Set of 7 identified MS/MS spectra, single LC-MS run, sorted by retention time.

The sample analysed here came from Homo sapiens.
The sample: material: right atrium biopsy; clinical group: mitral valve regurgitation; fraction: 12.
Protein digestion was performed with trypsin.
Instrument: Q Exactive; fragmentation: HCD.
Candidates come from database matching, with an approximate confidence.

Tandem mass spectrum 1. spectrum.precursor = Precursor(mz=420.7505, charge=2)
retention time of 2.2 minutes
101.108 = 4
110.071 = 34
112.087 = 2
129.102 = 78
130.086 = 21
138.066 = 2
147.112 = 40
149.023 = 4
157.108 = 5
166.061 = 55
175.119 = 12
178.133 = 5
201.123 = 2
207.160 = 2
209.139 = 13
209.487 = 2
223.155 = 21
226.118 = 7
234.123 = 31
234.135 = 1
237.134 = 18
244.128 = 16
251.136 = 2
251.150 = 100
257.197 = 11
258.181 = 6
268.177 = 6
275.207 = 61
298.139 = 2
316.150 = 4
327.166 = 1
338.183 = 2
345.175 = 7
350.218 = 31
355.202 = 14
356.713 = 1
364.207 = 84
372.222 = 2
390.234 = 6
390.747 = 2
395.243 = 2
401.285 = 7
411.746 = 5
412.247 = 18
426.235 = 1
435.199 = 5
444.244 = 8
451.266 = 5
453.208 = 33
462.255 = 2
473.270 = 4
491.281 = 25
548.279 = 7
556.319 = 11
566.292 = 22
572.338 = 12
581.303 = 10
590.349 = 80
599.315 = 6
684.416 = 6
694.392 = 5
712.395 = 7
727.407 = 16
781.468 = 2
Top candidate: IHVTDKK (confidence 99%)
Peak annotations: 101.108 = imm K, 110.071 = imm H, 129.102 = y1-18, 130.086 = y1-17, 147.112 = y1, 201.123 = VT internal, 209.139 = HV-28 internal, 223.155 = a2, 237.134 = HV internal, 244.128 = DK internal, 251.150 = b2, 257.197 = y2-18, 258.181 = y2-17, 275.207 = y2, 298.139 = VTD-18 internal, 316.150 = VTD internal, 327.166 = TDK-18 internal, 338.183 = HVT internal, 345.175 = TDK internal, 350.218 = b3, 355.202 = y6-18^2+, 364.207 = y6^2+, 372.222 = y3-18, 390.234 = y3, 411.746 = parent-18^2+, 444.244 = VTDK internal, 451.266 = b4, 453.208 = HVTD internal, 473.270 = y4-18, 491.281 = y4, 548.279 = b5-18, 566.292 = b5, 572.338 = y5-18, 590.349 = y5, 694.392 = b6, 727.407 = y6

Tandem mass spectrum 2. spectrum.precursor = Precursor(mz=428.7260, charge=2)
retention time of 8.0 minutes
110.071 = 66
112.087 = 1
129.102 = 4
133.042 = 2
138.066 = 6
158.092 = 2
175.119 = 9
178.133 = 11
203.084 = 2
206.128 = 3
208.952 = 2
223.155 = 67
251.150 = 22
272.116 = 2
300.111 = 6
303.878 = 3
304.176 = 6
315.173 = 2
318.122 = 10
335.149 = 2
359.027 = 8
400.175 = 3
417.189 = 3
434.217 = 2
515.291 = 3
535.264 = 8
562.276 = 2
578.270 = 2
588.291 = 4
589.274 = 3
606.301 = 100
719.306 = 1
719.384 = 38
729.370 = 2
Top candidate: HIATVC(+57.02)R (confidence 99%)
Peak annotations: 110.071 = imm H, 112.087 = imm R-17, 133.042 = imm C(cam), 158.092 = y1-17, 175.119 = y1, 223.155 = a2, 251.150 = b2, 304.176 = b3-18, 318.122 = y2-17, 335.149 = y2, 417.189 = y3-17, 434.217 = y3, 535.264 = y4, 588.291 = y5-18, 589.274 = y5-17, 606.301 = y5, 719.384 = y6

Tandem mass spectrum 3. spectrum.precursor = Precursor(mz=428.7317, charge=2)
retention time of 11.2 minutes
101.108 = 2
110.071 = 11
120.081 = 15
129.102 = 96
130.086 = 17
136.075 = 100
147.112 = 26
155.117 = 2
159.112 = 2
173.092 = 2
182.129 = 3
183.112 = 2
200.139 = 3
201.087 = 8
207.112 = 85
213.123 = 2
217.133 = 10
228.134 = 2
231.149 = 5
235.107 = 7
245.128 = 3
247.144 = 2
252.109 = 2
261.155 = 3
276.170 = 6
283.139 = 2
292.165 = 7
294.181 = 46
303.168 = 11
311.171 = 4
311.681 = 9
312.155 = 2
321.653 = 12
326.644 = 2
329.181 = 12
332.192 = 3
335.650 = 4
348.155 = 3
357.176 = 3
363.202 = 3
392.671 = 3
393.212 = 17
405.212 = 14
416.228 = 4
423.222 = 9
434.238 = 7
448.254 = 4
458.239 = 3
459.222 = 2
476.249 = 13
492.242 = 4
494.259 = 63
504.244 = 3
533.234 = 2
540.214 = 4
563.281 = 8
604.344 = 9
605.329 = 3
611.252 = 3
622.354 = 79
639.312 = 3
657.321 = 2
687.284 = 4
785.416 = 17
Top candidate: AYKAEFK (confidence 99%)
Peak annotations: 101.108 = imm K, 120.081 = imm F, 129.102 = y1-18, 130.086 = y1-17, 136.075 = imm Y, 147.112 = y1, 173.092 = AE-28 internal, 200.139 = KA internal, 201.087 = AE internal, 207.112 = a2, 235.107 = b2, 276.170 = y2-18, 292.165 = YK internal, 294.181 = y2, 303.168 = y5-17^2+, 311.171 = KAE-18 internal, 311.681 = y5^2+, 329.181 = KAE internal, 348.155 = AEF internal, 363.202 = b3, 393.212 = y6^2+, 405.212 = y3-18, 416.228 = b4-18, 423.222 = y3, 434.238 = b4, 476.249 = y4-18, 492.242 = YKAE internal, 494.259 = y4, 563.281 = b5, 604.344 = y5-18, 605.329 = y5-17, 622.354 = y5, 785.416 = y6

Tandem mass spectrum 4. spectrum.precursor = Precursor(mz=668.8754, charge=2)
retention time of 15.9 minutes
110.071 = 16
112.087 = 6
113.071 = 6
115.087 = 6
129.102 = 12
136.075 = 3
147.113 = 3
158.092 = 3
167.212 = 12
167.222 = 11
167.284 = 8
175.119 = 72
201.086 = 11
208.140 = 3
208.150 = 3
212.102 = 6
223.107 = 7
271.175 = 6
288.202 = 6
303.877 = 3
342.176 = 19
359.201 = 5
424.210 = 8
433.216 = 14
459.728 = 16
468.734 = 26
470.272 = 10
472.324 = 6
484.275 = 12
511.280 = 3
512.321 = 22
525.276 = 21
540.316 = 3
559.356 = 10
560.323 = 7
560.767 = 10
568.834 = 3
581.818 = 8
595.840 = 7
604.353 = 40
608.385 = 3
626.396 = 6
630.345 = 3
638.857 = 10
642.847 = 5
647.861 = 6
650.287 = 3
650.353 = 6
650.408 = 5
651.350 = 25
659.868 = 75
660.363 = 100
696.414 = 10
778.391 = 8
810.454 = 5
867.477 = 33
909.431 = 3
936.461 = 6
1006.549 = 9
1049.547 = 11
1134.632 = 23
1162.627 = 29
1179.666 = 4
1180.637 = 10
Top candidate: EALRGNHSALLR (confidence 99%)
Peak annotations: 110.071 = imm H, 112.087 = imm R-17, 158.092 = y1-17, 175.119 = y1, 201.086 = b2, 271.175 = y2-17, 288.202 = y2, 424.210 = b8-18^2+, 433.216 = b8^2+, 459.728 = b9-18^2+, 468.734 = b9^2+, 470.272 = b4, 472.324 = y4, 525.276 = b10^2+, 559.356 = y5, 560.323 = y10-17^2+, 568.834 = y10^2+, 581.818 = b11^2+, 595.840 = y11-17^2+, 604.353 = y11^2+, 659.868 = parent-18^2+, 660.363 = parent-17^2+, 696.414 = y6, 778.391 = b7, 810.454 = y7, 867.477 = y8, 936.461 = b9, 1006.549 = y9-17, 1049.547 = b10, 1134.632 = a11, 1162.627 = b11

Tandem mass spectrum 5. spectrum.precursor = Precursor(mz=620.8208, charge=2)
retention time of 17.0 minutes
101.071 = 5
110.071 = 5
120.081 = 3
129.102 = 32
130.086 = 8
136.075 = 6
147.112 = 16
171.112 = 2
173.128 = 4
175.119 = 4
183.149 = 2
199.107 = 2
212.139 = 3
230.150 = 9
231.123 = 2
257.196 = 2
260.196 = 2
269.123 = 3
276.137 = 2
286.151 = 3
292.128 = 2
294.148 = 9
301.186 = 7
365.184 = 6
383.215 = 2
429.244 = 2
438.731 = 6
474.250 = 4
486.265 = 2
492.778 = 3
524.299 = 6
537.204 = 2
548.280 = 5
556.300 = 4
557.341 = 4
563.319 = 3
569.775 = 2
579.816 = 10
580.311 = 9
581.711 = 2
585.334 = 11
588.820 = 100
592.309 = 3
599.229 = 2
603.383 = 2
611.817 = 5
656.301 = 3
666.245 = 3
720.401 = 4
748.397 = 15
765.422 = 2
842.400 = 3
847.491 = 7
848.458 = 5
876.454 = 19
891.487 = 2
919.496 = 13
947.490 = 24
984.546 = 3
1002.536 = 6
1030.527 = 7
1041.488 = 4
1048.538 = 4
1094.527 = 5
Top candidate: ERLSVYQAM(+15.99)K (confidence 99%)
Peak annotations: 101.071 = imm Q, 129.102 = y1-18, 130.086 = y1-17, 136.075 = imm Y, 147.112 = y1, 230.150 = y2-64, 269.123 = b2-17, 276.137 = y2-18, 286.151 = b2, 294.148 = y2, 301.186 = y3-64, 365.184 = y3, 429.244 = y4-64, 438.731 = b7^2+, 474.250 = b8^2+, 486.265 = b4, 524.299 = y9-64^2+, 556.300 = y9^2+, 557.341 = a5, 585.334 = b5, 588.820 = parent-64^2+, 592.309 = y5-64, 611.817 = parent-18^2+, 656.301 = y5, 720.401 = a6, 748.397 = b6, 842.400 = y7, 848.458 = a7, 876.454 = b7, 891.487 = y8-64, 919.496 = a8, 947.490 = b8, 1030.527 = b9-64, 1094.527 = b9

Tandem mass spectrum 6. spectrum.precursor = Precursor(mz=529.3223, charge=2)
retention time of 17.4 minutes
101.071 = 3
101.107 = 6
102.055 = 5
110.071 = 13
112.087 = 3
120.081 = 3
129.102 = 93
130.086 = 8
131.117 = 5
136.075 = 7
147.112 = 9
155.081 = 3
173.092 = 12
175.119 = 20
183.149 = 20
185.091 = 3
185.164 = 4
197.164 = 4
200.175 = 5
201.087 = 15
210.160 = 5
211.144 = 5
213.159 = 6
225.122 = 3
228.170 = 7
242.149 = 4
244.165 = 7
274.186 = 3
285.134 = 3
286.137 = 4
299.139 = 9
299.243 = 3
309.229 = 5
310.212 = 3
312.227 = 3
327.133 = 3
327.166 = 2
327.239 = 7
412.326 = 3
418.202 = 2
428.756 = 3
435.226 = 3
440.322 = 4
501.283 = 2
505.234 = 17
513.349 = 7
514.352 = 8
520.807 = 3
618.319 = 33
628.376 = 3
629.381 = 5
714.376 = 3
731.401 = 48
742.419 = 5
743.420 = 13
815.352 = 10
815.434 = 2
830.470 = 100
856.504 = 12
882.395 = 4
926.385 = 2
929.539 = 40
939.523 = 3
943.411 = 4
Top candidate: KVVILSQDR (confidence 99%)
Peak annotations: 101.071 = imm Q, 101.107 = a1, 112.087 = imm R-17, 175.119 = y1, 185.164 = VI-28 internal, 200.175 = a2, 210.160 = b2-18, 211.144 = b2-17, 213.159 = VI internal, 228.170 = b2, 299.243 = a3, 309.229 = b3-18, 310.212 = b3-17, 312.227 = VVI internal, 327.239 = b3, 412.326 = a4, 418.202 = y3, 440.322 = b4, 505.234 = y4, 520.807 = parent-17^2+, 618.319 = y5, 714.376 = y6-17, 731.401 = y6, 830.470 = y7, 929.539 = y8

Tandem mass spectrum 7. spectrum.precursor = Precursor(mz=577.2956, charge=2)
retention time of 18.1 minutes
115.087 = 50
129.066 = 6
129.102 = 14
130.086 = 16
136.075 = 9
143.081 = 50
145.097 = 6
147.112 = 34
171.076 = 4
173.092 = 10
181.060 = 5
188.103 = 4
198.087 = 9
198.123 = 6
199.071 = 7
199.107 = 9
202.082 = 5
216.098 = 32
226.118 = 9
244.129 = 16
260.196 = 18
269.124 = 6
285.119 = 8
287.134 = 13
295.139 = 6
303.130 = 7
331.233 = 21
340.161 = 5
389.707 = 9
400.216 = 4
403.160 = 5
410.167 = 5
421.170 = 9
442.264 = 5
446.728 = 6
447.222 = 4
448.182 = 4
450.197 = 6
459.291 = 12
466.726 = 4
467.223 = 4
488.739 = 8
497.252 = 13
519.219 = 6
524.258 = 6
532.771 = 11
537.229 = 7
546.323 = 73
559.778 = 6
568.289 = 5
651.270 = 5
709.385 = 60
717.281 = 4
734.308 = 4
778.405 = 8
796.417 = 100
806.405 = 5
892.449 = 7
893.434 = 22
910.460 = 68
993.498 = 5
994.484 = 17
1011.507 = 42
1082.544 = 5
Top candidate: AATNSYSQALK (confidence 99%)
Peak annotations: 115.087 = a2, 129.102 = y1-18, 130.086 = y1-17, 136.075 = imm Y, 143.081 = b2, 145.097 = AT-28 internal, 147.112 = y1, 173.092 = AT internal, 188.103 = TN-28 internal, 198.087 = TN-18 internal, 202.082 = NS internal, 216.098 = TN internal, 226.118 = b3-18, 244.129 = b3, 260.196 = y2, 269.124 = ATN-18 internal, 285.119 = TNS-18 internal, 287.134 = ATN internal, 303.130 = TNS internal, 331.233 = y3, 340.161 = b4-18, 389.707 = y7-18^2+, 400.216 = SQAL internal, 442.264 = y4-17, 446.728 = y8-18^2+, 447.222 = y8-17^2+, 450.197 = YSQA internal, 459.291 = y4, 497.252 = y9-18^2+, 532.771 = y10-18^2+, 546.323 = y5, 568.289 = parent-18^2+, 709.385 = y6, 778.405 = y7-18, 796.417 = y7, 892.449 = y8-18, 893.434 = y8-17, 910.460 = y8, 993.498 = y9-18, 994.484 = y9-17, 1011.507 = y9, 1082.544 = y10